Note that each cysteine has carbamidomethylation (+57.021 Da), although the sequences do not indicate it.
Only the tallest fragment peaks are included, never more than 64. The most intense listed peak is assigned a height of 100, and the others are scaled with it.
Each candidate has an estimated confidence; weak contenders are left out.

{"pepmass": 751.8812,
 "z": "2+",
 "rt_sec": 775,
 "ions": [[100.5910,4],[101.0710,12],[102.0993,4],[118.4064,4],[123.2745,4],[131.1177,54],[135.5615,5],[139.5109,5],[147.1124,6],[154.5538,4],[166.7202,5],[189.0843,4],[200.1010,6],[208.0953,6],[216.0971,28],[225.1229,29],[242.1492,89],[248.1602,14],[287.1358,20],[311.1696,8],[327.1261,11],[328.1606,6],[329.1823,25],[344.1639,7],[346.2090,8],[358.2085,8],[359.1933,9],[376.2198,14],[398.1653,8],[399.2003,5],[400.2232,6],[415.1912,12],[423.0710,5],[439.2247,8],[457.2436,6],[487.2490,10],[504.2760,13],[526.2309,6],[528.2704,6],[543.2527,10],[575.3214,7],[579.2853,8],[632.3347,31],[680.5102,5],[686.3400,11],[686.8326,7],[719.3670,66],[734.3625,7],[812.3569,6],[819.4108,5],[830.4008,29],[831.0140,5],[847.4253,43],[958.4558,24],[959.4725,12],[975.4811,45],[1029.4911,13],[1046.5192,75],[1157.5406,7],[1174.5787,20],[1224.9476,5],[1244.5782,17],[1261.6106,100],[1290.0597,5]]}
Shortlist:
#1 LQSQAQQSGAQQTK - 99%
Mods: none | Molecular formula: C60H103N21O24 | Theoretical neutral mass: 1501.7485 Da | Precursor error: -0.4 ppm | Share of listed intensity explained: 76% | Protein: Septin-11 (SEPTIN11, Q9NVA2) | Location: 405-418 | Species: Homo sapiens
Assignments: imm(Q) = 101.0710 | y1 = 147.1124 | internal-QA = 200.1010 | internal-QS = 216.0971 | b2-NH3 = 225.1229 | b2 = 242.1492 | y2 = 248.1602 | internal-SQA = 287.1358 | b3-H2O = 311.1696 | internal-QAQ = 328.1606 | b3 = 329.1823 | y3-H2O = 358.2085 | y3-NH3 = 359.1933 | y3 = 376.2198 | internal-QSQA = 415.1912 | b4-H2O = 439.2247 | b4 = 457.2436 | y4-NH3 = 487.2490 | y4 = 504.2760 | y11-NH3++ = 579.2853 | y6 = 632.3347 | y7 = 719.3670 | y8-NH3 = 830.4008 | y8 = 847.4253 | y9-NH3 = 958.4558 | y9 = 975.4811 | y10-NH3 = 1029.4911 | y10 = 1046.5192 | y11 = 1174.5787 | y12-NH3 = 1244.5782 | y12 = 1261.6106

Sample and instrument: The biological material was derived from Homo sapiens. The technique used to fragment the peptides was HCD.